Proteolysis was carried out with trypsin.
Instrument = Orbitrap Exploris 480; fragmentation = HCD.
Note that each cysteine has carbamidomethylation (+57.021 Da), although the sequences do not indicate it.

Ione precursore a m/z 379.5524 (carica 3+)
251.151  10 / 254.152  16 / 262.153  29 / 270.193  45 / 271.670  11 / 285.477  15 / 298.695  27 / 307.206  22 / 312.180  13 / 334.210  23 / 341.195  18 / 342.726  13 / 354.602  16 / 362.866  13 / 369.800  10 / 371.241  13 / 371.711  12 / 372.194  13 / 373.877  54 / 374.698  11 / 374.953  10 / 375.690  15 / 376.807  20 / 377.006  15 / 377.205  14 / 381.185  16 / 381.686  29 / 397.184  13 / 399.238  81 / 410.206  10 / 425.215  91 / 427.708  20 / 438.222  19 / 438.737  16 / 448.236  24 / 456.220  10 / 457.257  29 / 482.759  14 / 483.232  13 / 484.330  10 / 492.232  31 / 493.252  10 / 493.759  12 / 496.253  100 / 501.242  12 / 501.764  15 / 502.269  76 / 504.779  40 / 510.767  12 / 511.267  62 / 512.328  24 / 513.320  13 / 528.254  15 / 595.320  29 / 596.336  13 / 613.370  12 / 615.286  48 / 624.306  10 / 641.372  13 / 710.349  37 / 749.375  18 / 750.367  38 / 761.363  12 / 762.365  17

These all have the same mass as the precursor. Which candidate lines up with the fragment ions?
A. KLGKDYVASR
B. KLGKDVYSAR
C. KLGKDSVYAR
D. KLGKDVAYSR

D, peptide KLGKDVAYSR. Totals of matched b and y ions: 6 for A, 6 for B, 5 for C and 8 for D.

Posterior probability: 99%
Ion assignments:
y_4	496.253
y_3	425.215
p-NH3+++	373.877
y_9++	504.779
y_6	710.349
y_2	262.153
y_5	595.320
y_8++	448.236
b_5++	271.670